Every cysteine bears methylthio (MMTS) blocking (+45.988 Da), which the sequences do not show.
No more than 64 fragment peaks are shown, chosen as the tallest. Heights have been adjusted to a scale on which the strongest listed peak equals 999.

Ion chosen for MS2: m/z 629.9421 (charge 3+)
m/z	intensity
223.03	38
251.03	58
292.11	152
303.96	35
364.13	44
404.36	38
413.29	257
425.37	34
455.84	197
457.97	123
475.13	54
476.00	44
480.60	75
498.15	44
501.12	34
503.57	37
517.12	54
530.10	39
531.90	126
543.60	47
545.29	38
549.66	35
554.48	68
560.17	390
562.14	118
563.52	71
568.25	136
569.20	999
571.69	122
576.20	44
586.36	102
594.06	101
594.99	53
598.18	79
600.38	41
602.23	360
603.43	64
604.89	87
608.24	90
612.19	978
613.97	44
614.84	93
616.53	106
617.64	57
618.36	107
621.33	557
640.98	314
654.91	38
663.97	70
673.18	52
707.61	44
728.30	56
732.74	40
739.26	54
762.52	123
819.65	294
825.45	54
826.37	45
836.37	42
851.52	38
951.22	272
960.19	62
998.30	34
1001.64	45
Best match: SYLLKNEECEAEEER 95%
Modified residues: only the fixed ones | Formula: C77H122N20O31S2 | Theoretical neutral mass: 1886.8026 Da | Share of listed intensity explained: 12% | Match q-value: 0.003 | Precursor neutral mass: 1886.804 Da | Order taken from the database: S1-Y2, L4-E8, C9-A11, E14-R15
Matched peaks: y2 (303.96) | y4 (562.14) | y7++ (455.84) | y13++ (819.65) | b2 (251.03) | b3 (364.13) | b12++ (728.30) | a2 (223.03) | y12++ or y6 (762.52)

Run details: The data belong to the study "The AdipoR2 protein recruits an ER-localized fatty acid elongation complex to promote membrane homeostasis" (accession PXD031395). Species listed for the study: Caenorhabditis elegans and Homo sapiens. Experimental condition: material: whole worms; extract: anti-HA immunoprecipitate; method: Orbitrap Fusion, CID ion trap. Protein digestion was performed with trypsin. These are CID spectra. MS2 resolution: low (0.5 m/z tolerance).